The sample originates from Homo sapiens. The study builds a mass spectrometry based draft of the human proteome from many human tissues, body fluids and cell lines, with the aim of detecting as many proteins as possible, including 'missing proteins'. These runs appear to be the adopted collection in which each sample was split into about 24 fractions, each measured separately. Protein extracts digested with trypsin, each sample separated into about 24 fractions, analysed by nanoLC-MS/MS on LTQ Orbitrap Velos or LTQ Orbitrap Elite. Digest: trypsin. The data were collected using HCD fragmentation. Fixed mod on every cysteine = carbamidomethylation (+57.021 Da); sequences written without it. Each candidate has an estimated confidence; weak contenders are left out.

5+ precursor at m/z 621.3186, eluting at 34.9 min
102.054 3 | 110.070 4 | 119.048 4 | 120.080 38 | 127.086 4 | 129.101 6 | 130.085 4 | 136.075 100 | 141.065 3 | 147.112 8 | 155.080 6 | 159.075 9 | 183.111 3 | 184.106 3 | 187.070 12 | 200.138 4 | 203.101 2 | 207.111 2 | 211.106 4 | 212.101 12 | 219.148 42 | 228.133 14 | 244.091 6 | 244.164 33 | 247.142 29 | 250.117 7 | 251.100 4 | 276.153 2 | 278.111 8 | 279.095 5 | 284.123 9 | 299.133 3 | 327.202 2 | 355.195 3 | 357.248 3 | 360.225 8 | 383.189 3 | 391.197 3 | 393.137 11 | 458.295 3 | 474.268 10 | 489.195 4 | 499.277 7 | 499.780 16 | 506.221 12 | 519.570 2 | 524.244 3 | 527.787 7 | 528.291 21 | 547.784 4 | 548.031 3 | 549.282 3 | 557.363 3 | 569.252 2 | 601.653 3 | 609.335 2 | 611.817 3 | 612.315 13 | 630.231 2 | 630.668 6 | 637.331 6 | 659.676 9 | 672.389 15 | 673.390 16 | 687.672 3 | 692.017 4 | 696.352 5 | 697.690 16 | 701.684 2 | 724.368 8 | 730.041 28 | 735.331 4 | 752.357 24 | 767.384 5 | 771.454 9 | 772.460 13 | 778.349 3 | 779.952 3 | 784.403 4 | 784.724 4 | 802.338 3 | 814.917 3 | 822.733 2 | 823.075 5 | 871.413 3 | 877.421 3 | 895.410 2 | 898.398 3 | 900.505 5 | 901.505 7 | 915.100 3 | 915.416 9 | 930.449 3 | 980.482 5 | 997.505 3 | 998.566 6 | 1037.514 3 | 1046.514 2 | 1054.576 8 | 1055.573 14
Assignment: FVINYDYPNSSEDYIHRIGRTARSTK
Confidence: 0.99
Elemental formula: C137H208N40O43; Monoisotopic mass: 3101.5319 Da; Error: +8.0 ppm; Intensity explained: 57%; Protein: Probable ATP-dependent RNA helicase DDX5 (DDX5, P17844); Position in protein: 412-437; Order taken from the database: F1-V2, E12-D13, Y14-A22, R23-T25
Ion assignments:
102.05,imm E
110.07,imm H
120.08,imm F
129.10,y1-H2O
130.09,y1-NH3
136.08,imm Y
147.11,y1
184.11,internal-PN-CO
200.14,internal-IN-CO
212.10,internal-PN
219.15,a2
228.13,internal-IN
247.14,b2
250.12,internal-NY-CO
251.10,internal-YD-CO
278.11,internal-NY
279.10,internal-YD
299.13,internal-PNS
327.20,internal-VIN
360.23,b3
391.20,internal-INY
393.14,internal-NYD
474.27,b4
506.22,internal-INYD
601.65,y15+++
609.34,a5
630.23,internal-PNSSED
630.67,y16+++
637.33,b5
659.68,y17+++
697.69,y18+++
730.04,y19+++
735.33,b6-NH3
752.36,b6
779.95,y13++
784.40,y20+++
822.73,y21+++
823.08,y21+++ M+1
871.41,b22+++
898.40,b7-NH3
915.10,y23+++
915.42,b7
1037.51,y18-NH3++